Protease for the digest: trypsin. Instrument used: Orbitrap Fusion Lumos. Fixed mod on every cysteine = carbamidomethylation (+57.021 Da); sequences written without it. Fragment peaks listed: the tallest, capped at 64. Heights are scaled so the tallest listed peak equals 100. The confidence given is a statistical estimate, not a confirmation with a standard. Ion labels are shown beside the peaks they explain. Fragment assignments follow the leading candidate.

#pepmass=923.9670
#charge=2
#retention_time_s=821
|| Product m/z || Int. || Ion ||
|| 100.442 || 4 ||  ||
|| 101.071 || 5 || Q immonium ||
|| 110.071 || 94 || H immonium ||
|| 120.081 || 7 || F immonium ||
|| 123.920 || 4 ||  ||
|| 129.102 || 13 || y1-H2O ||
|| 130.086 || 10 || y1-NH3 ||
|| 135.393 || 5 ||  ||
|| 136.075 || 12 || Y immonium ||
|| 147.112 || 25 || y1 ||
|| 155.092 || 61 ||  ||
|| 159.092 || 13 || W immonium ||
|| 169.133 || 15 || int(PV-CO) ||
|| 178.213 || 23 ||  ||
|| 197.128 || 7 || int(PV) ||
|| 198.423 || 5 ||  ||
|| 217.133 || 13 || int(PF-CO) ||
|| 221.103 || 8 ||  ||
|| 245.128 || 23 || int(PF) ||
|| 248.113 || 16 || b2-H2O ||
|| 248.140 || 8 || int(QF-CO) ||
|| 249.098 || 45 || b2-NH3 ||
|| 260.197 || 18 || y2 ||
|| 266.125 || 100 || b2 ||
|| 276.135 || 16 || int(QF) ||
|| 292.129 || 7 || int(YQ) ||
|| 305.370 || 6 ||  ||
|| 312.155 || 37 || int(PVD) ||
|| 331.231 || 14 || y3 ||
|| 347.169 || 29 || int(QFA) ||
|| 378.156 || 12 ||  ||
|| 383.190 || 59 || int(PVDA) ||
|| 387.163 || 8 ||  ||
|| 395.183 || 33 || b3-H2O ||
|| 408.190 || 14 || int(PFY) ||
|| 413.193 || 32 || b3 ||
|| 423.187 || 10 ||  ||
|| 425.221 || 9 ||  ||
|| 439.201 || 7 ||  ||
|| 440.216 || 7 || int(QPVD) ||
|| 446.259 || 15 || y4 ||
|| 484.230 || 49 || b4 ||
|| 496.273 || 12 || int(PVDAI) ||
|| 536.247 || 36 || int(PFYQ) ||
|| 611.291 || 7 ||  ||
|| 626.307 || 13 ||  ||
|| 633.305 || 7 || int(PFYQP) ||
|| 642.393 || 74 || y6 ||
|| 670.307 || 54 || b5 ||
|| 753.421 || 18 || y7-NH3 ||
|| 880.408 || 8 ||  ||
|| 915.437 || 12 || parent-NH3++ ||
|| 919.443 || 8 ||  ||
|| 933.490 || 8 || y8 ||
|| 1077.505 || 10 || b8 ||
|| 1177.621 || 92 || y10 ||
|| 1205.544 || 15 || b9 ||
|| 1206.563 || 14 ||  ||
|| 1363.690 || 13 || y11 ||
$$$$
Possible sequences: {"HQFAWPFYQPVDAIK": "99%"}
Mods: none
Chemical formula: C91H123N21O21
Precursor mass error: -0.4 ppm
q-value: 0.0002
Neutral mass: 1845.919 Da